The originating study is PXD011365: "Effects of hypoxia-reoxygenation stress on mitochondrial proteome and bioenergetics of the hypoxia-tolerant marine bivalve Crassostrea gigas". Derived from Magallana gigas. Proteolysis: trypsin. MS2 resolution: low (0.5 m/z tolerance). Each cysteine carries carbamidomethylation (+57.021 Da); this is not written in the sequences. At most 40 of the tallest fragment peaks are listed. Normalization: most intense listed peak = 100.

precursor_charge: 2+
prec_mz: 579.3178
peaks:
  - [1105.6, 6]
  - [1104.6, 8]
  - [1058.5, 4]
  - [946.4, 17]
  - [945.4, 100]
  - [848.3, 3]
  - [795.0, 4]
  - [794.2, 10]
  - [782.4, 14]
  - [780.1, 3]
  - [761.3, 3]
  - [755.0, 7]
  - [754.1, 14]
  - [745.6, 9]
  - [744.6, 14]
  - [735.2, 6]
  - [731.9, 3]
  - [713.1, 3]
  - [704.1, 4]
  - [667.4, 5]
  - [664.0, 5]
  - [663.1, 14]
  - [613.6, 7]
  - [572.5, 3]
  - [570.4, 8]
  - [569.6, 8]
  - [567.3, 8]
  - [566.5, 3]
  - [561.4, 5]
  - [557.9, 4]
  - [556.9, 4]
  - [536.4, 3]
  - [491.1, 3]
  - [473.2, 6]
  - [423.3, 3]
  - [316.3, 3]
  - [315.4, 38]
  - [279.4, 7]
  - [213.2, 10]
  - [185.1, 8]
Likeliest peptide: VLYDMIIYK
Estimated probability: 0.99
Close rivals: none
Chemical formula: C56H88N10O14S
Monoisotopic mass: 1156.6202 Da
Matched intensity: 46%
Bond coverage: 7 of 8
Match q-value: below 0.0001
From protein: CAF17 C-terminal domain-containing protein (A0A8W8ILY7)
Residues: 101-109
Species: Magallana gigas
Precursor neutral mass: 1156.621 Da
Peak identities: 945.4 y7 | 946.4 y7 isotope | 782.4 y6 | 213.2 b2 | 570.4 precursor-18(2+) | 185.1 a2 | 667.4 y5 | 1058.5 y8 | 536.4 y4 | 848.3 b7 | 423.3 y3 | 491.1 b4